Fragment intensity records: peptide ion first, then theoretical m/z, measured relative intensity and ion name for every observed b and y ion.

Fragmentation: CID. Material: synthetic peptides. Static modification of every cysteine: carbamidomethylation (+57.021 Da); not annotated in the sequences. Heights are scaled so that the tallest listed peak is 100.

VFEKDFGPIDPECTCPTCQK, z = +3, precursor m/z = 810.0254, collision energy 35
Mz 275.171 Int 1 [y2]
Mz 383.692 Int 2 [b6^2]
Mz 397.170 Int 2 [y6^2]
Mz 435.202 Int 2 [y3]
Mz 460.729 Int 2 [b8^2]
Mz 517.271 Int 2 [b9^2]
Mz 527.709 Int 4 [y8^2]
Mz 574.785 Int 8 [b10^2]
Mz 619.309 Int 3 [b5]
Mz 623.311 Int 2 [b11^2]
Mz 633.302 Int 33 [y5]
Mz 640.757 Int 100 [y10^2]
Mz 687.832 Int 5 [b12^2]
Mz 698.271 Int 36 [y11^2]
Mz 754.813 Int 2 [y12^2]
Mz 766.377 Int 9 [b6]
Mz 767.848 Int 7 [b13^2]
Mz 793.333 Int 13 [y6]
Mz 803.339 Int 2 [y13^2]
Mz 823.398 Int 9 [b7]
Mz 831.850 Int 11 [y14^2]
Mz 894.381 Int 9 [y7]
Mz 898.387 Int 19 [b15^2]
Mz 905.384 Int 3 [y15^2]
Mz 997.437 Int 3 [b17^2]
Mz 1026.945 Int 4 [y17^2]
Mz 1033.535 Int 19 [b9]
Mz 1054.411 Int 8 [y8]
Mz 1077.453 Int 5 [b18^2]
Mz 1091.466 Int 10 [y18^2]
Mz 1141.482 Int 6 [b19^2]
Mz 1148.562 Int 46 [b10]
Mz 1165.000 Int 2 [y19^2]
Mz 1183.454 Int 2 [y9]
Mz 1280.507 Int 11 [y10]
Mz 1374.658 Int 3 [b12]
Mz 1395.534 Int 4 [y11]

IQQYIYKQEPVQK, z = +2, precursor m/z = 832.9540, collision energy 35
Mz 242.150 Int 4 [b2]
Mz 275.171 Int 8 [y2]
Mz 370.208 Int 14 [b3]
Mz 374.240 Int 3 [y3]
Mz 471.293 Int 67 [y4]
Mz 510.280 Int 2 [y8^2]
Mz 533.272 Int 23 [b4]
Mz 566.822 Int 3 [y9^2]
Mz 597.811 Int 4 [b9^2]
Mz 600.335 Int 13 [y5]
Mz 646.356 Int 27 [b5]
Mz 648.353 Int 8 [y10^2]
Mz 695.872 Int 12 [b11^2]
Mz 712.383 Int 48 [y11^2]
Mz 728.394 Int 20 [y6]
Mz 759.901 Int 11 [b12^2]
Mz 776.412 Int 24 [y12^2]
Mz 809.419 Int 17 [b6]
Mz 856.489 Int 47 [y7]
Mz 937.514 Int 8 [b7]
Mz 1019.552 Int 100 [y8]
Mz 1065.573 Int 21 [b8]
Mz 1132.636 Int 49 [y9]
Mz 1194.615 Int 85 [b9]
Mz 1291.668 Int 4 [b10]
Mz 1295.699 Int 35 [y10]
Mz 1390.737 Int 30 [b11]
Mz 1423.758 Int 25 [y11]
Mz 1518.795 Int 8 [b12]

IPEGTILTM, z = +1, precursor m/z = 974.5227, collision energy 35
Mz 340.187 Int 20 [b3]
Mz 397.208 Int 3 [b4]
Mz 498.256 Int 34 [b5]
Mz 611.340 Int 100 [b6]
Mz 635.343 Int 22 [y6]
Mz 724.424 Int 47 [b7]
Mz 764.386 Int 5 [y7]
Mz 825.472 Int 38 [b8]
Mz 861.439 Int 32 [y8]

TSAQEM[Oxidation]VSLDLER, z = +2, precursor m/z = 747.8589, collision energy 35
Mz 260.124 Int 2 [b3]
Mz 304.162 Int 10 [y2]
Mz 388.183 Int 7 [b4]
Mz 416.232 Int 1 [y7^2]
Mz 417.246 Int 17 [y3]
Mz 517.225 Int 11 [b5]
Mz 532.273 Int 51 [y4]
Mz 554.271 Int 1 [y9^2]
Mz 618.300 Int 16 [y10^2]
Mz 645.357 Int 30 [y5]
Mz 653.819 Int 51 [y11^2]
Mz 664.261 Int 9 [b6]
Mz 697.335 Int 8 [y12^2]
Mz 732.389 Int 100 [y6]
Mz 763.329 Int 20 [b7]
Mz 831.457 Int 39 [y7]
Mz 850.361 Int 5 [b8]
Mz 963.445 Int 15 [b9]
Mz 978.492 Int 36 [y8]
Mz 1078.472 Int 9 [b10]
Mz 1107.535 Int 44 [y9]
Mz 1191.556 Int 7 [b11]
Mz 1235.594 Int 8 [y10]
Mz 1306.631 Int 4 [y11]
Mz 1320.599 Int 9 [b12]

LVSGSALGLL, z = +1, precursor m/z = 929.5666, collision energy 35
Mz 415.292 Int 3 [y4]
Mz 486.329 Int 1 [y5]
Mz 515.282 Int 6 [b6]
Mz 628.366 Int 15 [b7]
Mz 630.382 Int 6 [y7]
Mz 685.388 Int 18 [b8]
Mz 717.414 Int 20 [y8]
Mz 798.472 Int 100 [b9]
Mz 816.483 Int 9 [y9]

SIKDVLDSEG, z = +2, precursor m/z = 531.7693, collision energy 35
Mz 201.123 Int 9 [b2]
Mz 205.082 Int 6 [y2]
Mz 292.114 Int 14 [y3]
Mz 328.703 Int 1 [b6^2]
Mz 329.218 Int 4 [b3]
Mz 386.216 Int 3 [b7^2]
Mz 407.141 Int 26 [y4]
Mz 429.732 Int 7 [b8^2]
Mz 431.711 Int 2 [y8^2]
Mz 444.245 Int 3 [b4]
Mz 488.253 Int 1 [y9^2]
Mz 494.253 Int 100 [b9^2]
Mz 520.225 Int 19 [y5]
Mz 543.314 Int 21 [b5]
Mz 619.293 Int 2 [y6]
Mz 656.398 Int 53 [b6]
Mz 734.320 Int 8 [y7]
Mz 771.425 Int 38 [b7]
Mz 858.457 Int 18 [b8]
Mz 862.415 Int 25 [y8]

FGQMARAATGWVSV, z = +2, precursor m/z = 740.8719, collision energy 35
Mz 304.187 Int 8 [y3]
Mz 333.156 Int 2 [b3]
Mz 464.196 Int 1 [b4]
Mz 490.266 Int 3 [y4]
Mz 496.243 Int 2 [b10^2]
Mz 509.277 Int 1 [y10^2]
Mz 535.233 Int 2 [b5]
Mz 547.287 Int 5 [y5]
Mz 574.798 Int 2 [y11^2]
Mz 589.282 Int 44 [b11^2]
Mz 638.816 Int 100 [b12^2]
Mz 648.335 Int 14 [y6]
Mz 667.338 Int 3 [y13^2]
Mz 682.332 Int 32 [b13^2]
Mz 691.334 Int 11 [b6]
Mz 719.372 Int 12 [y7]
Mz 762.372 Int 6 [b7]
Mz 790.409 Int 5 [y8]
Mz 833.409 Int 30 [b8]
Mz 934.456 Int 27 [b9]
Mz 946.510 Int 5 [y9]
Mz 991.478 Int 11 [b10]
Mz 1017.548 Int 5 [y10]
Mz 1148.588 Int 4 [y11]
Mz 1177.557 Int 40 [b11]
Mz 1276.625 Int 11 [b12]

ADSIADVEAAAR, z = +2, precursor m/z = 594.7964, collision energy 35
Mz 175.119 Int 4 [y1]
Mz 187.071 Int 2 [b2]
Mz 246.156 Int 10 [y2]
Mz 274.103 Int 8 [b3]
Mz 317.193 Int 11 [y3]
Mz 366.188 Int 3 [y7^2]
Mz 387.187 Int 10 [b4]
Mz 388.230 Int 22 [y4]
Mz 401.706 Int 3 [y8^2]
Mz 458.225 Int 12 [b5]
Mz 501.764 Int 11 [y10^2]
Mz 517.273 Int 44 [y5]
Mz 559.278 Int 4 [y11^2]
Mz 573.251 Int 12 [b6]
Mz 616.341 Int 19 [y6]
Mz 672.320 Int 19 [b7]
Mz 731.368 Int 54 [y7]
Mz 801.362 Int 10 [b8]
Mz 802.405 Int 100 [y8]
Mz 872.400 Int 8 [b9]
Mz 915.489 Int 7 [y9]
Mz 943.437 Int 10 [b10]
Mz 1002.521 Int 6 [y10]
Mz 1014.474 Int 7 [b11]

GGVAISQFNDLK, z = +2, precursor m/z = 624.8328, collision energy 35
Mz 214.119 Int 6 [b3]
Mz 260.197 Int 6 [y2]
Mz 285.156 Int 21 [b4]
Mz 375.224 Int 9 [y3]
Mz 382.701 Int 6 [y6^2]
Mz 398.240 Int 28 [b5]
Mz 426.217 Int 2 [y7^2]
Mz 482.759 Int 5 [y8^2]
Mz 485.272 Int 11 [b6]
Mz 489.267 Int 15 [y4]
Mz 518.277 Int 12 [y9^2]
Mz 567.811 Int 34 [y10^2]
Mz 596.322 Int 29 [y11^2]
Mz 613.330 Int 11 [b7]
Mz 636.335 Int 19 [y5]
Mz 760.399 Int 8 [b8]
Mz 764.394 Int 19 [y6]
Mz 851.426 Int 100 [y7]
Mz 874.442 Int 6 [b9]
Mz 964.510 Int 24 [y8]
Mz 989.469 Int 10 [b10]
Mz 1035.547 Int 9 [y9]
Mz 1102.553 Int 15 [b11]

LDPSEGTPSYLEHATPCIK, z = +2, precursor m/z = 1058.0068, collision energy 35
Mz 517.280 Int 11 [y4]
Mz 599.267 Int 2 [b6]
Mz 618.328 Int 4 [y5]
Mz 689.365 Int 3 [y6]
Mz 700.315 Int 5 [b7]
Mz 708.353 Int 2 [y12^2]
Mz 787.388 Int 3 [y14^2]
Mz 826.424 Int 4 [y7]
Mz 851.909 Int 2 [y15^2]
Mz 895.425 Int 2 [y16^2]
Mz 928.412 Int 2 [b17^2]
Mz 943.951 Int 100 [y17^2]
Mz 955.467 Int 5 [y8]
Mz 984.954 Int 4 [b18^2]
Mz 1001.465 Int 2 [y18^2]
Mz 1068.551 Int 3 [y9]
Mz 1160.547 Int 2 [b11]
Mz 1231.614 Int 1 [y10]
Mz 1289.590 Int 2 [b12]
Mz 1318.646 Int 1 [y11]
Mz 1415.699 Int 25 [y12]
Mz 1426.649 Int 2 [b13]
Mz 1497.686 Int 2 [b14]
Mz 1516.746 Int 2 [y13]
Mz 1573.768 Int 3 [y14]
Mz 1598.733 Int 6 [b15]